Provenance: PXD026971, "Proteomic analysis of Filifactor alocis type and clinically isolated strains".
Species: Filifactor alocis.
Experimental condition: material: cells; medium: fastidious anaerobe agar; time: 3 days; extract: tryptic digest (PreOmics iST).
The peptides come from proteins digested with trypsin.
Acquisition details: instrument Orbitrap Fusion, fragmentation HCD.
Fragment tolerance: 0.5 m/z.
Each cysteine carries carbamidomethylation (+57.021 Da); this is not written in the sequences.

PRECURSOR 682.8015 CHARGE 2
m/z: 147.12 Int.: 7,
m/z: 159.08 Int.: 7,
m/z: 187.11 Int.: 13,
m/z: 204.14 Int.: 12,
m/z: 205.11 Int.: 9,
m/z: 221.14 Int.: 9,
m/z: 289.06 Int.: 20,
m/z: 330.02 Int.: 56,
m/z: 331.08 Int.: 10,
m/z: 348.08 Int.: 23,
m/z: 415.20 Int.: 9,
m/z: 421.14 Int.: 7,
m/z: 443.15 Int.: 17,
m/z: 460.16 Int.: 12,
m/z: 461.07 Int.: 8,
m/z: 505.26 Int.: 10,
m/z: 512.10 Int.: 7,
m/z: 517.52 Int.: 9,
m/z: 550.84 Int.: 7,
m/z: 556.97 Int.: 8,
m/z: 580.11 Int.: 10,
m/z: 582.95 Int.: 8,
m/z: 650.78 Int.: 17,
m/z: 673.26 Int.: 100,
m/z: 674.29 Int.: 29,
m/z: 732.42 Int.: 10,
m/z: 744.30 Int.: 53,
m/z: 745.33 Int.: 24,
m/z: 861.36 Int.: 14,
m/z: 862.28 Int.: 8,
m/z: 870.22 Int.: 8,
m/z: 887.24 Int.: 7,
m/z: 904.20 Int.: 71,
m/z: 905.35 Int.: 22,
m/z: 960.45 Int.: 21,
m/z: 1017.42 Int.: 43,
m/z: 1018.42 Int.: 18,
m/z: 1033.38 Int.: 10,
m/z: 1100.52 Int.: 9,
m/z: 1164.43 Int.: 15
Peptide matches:
#1 EAM[+15.9949]LCAPATDNR - firm
PTMs: oxidation on M3
Calculated mass: 1363.5860 Da
Bonds covered: 7 of 11
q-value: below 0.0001
Source protein: Uncharacterized protein (HMPREF0389_00797, D6GQ22)
Precursor neutral mass: 1363.588 Da
Residues the ladder does not order: E1-A2, P7-A8, T9-D10, N11-R12
Marked peaks:
ion	m/z
y2	289.06
b3-H2O	330.02
b3	348.08
b4-H2O	443.15
y4	505.26
y10 2+	582.95
y6	673.26
y6 isotope	674.29
y7	744.30
y7 isotope	745.33
y8-NH3	887.24
y8	904.20
y8 isotope	905.35
y9	1017.42
y9 isotope	1018.42
y10	1164.43